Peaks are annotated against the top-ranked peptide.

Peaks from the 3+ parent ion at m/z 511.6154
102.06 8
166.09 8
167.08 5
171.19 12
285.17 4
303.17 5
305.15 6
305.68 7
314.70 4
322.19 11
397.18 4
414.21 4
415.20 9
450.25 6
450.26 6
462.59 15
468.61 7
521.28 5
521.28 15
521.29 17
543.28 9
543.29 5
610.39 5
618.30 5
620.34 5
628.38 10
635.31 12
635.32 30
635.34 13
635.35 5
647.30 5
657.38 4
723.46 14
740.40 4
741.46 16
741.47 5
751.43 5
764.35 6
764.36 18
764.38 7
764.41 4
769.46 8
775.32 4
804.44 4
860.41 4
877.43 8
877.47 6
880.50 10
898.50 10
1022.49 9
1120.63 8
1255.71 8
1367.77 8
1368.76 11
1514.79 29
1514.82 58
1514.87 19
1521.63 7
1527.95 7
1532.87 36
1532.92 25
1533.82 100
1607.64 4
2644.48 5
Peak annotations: 102.06 = a1+, 166.09 = y1+, 322.19 = y2+, 397.18 = b3-H2O+, 450.25 = y3+, 521.28 = y4+, 543.29 = b4+, 618.30 = y5-NH3+, 635.32 = y5+, 764.36 = y6+, 769.46 = b6+, 860.41 = y7-NH3+, 877.47 = y7+, 880.50 = b7-H2O+, 898.50 = b7+
Hits:
  EERKILENAQRF	almost certain, 99%
Calculated mass: 1531.8107 Da
Error: +8.9 ppm
Bond coverage: 8 of 11
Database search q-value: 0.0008
Source protein: Signal transducer and activator of transcription 1-alpha/beta (STAT1, P42224)
Protein positions: 111-122

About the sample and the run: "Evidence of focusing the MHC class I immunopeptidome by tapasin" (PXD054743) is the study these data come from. Taxonomy: Homo sapiens. Non-denaturing cell lysis, MHC class I immunoaffinity purification with pan-HLA class I antibody W6/32, acid elution of peptides, fractionation into 9 peptide pools per line; DDA on a SCIEX TripleTOF 5600+. Sample conditions: strain: LCL 721.220; material: B-lymphoblast cell line; genotype: HLA-B*44:05 with tapasin; extract: MHC class I immunoaffinity purified peptides, acid eluted; fraction: 4. These peptides were analyzed without prior protease digestion. The mass spectrometer was TripleTOF 5600.